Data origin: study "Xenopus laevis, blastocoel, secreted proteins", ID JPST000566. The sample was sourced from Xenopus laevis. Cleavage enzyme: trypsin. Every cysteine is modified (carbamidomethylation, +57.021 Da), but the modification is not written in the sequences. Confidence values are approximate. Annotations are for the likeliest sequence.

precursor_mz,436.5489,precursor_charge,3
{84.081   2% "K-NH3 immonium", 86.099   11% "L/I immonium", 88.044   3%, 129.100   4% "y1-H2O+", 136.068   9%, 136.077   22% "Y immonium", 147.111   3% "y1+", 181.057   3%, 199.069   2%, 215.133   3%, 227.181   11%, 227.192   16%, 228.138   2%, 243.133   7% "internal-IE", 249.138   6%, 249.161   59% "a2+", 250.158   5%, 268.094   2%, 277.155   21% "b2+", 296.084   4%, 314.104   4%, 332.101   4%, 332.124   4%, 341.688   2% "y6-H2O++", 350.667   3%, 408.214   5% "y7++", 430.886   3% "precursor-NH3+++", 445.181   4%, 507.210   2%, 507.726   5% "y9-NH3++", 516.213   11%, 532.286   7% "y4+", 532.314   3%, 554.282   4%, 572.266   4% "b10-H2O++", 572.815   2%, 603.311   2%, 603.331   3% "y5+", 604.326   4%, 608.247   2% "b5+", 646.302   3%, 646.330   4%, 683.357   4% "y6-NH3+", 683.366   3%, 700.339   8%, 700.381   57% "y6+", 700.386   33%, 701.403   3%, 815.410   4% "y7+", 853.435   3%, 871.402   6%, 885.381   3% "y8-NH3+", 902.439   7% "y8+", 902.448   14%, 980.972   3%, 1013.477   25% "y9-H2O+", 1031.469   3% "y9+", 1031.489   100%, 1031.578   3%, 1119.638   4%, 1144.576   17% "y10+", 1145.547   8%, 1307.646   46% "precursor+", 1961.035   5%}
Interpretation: YIESDPANRDK
Match probability: 99%
Modified residues: none | Chemical formula: C55H86N16O21 | Measured neutral mass: 1306.625 Da | Stretches of unproven order: N8-D10